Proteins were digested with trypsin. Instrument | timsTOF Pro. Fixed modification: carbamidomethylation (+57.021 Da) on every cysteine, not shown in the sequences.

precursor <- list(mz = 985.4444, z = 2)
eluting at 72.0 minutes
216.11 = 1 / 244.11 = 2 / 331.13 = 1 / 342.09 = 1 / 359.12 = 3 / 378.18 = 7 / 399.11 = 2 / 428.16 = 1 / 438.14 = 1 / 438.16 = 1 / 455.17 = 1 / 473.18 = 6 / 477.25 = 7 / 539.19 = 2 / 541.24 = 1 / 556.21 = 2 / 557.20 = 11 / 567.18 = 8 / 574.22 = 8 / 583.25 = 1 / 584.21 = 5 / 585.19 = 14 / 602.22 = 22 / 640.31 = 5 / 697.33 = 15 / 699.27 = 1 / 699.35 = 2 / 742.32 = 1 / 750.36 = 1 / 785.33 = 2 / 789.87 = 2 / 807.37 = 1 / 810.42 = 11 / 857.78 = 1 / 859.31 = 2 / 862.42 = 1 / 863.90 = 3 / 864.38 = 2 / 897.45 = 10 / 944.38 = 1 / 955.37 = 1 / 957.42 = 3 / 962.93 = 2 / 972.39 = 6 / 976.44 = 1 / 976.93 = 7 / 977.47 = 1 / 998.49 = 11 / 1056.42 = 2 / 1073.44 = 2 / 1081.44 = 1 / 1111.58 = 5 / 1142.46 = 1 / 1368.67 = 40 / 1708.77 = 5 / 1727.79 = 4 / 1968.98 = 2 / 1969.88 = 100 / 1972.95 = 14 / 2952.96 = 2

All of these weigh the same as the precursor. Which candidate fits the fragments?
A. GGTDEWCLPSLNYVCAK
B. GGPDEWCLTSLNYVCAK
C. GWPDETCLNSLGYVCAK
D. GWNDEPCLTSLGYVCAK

Option D: GWNDEPCLTSLGYVCAK. Count of matched b and y ions: 4 for A, 3 for B, 9 for C and 17 for D.

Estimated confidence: very strong, 99%
Explained peaks: 378.18 (y3), 477.25 (y4), 640.31 (y5), 697.33 (y6), 810.42 (y7), 897.45 (y8), 998.49 (y9), 1111.58 (y10), 1368.67 (y12), 863.90 (y15 2+), 244.11 (b2), 473.18 (b4), 602.22 (b5), 699.27 (b6), 859.31 (b7), 972.39 (b8), 1073.44 (b9), 1708.77 (y15-H2O), 455.17 (b4-H2O), 584.21 (b5-H2O), 585.19 (b5-NH3), 955.37 (b8-NH3), 1056.42 (b9-NH3), 1142.46 (b10-H2O), 216.11 (a2), 574.22 (a5), 976.44 (precursor-H2O 2+), 976.93 (precursor-NH3 2+), 1969.88 (precursor), 359.12 (int NDE)